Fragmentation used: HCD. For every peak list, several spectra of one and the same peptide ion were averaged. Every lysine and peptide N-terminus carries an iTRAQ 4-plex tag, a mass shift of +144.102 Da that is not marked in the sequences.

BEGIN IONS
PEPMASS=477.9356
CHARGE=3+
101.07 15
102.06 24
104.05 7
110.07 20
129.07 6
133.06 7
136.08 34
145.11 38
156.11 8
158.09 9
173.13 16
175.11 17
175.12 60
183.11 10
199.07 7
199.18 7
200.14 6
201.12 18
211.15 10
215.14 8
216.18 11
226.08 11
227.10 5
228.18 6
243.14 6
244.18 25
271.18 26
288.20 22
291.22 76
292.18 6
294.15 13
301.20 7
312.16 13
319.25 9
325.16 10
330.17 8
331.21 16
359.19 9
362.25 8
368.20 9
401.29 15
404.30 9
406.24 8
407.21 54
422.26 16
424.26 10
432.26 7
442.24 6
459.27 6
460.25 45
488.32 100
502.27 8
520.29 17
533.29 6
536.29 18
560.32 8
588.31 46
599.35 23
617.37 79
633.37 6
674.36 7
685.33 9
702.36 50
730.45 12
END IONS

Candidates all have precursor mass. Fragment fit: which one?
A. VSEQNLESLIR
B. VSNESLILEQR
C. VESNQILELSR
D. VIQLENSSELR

A

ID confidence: very strong, 99%
Marked peaks:
| m/z | ion |
|---|---|
| 488.32 | y4 |
| 617.37 | y5 |
| 175.12 | y1 |
| 702.36 | b5 |
| 588.31 | b4 |
| 460.25 | b3 |
| 145.11 | cleaved tag |
| 271.18 | y2-NH3 |
| 244.18 | b1 |
| 102.06 | Imm-E |
| 599.35 | y5-H2O |
| 288.20 | y2 |
| 201.12 | internal-SL |
| 331.21 | b2 |
| 173.13 | internal-SL-CO |
| 101.07 | Imm-Q |
| 401.29 | y3 |
| 312.16 | internal-LES-H2O |
| 730.45 | y6 |
| 216.18 | a1 |
| 183.11 | internal-SL-H2O |
| 158.09 | y1-NH3 |
| 685.33 | b5-NH3 |
| 330.17 | internal-LES |
| 560.32 | a4 |
| 215.14 | internal-LE-CO |
| 432.26 | a3 |
| 674.36 | a5 |
| 442.24 | b3-H2O |
| 243.14 | internal-LE |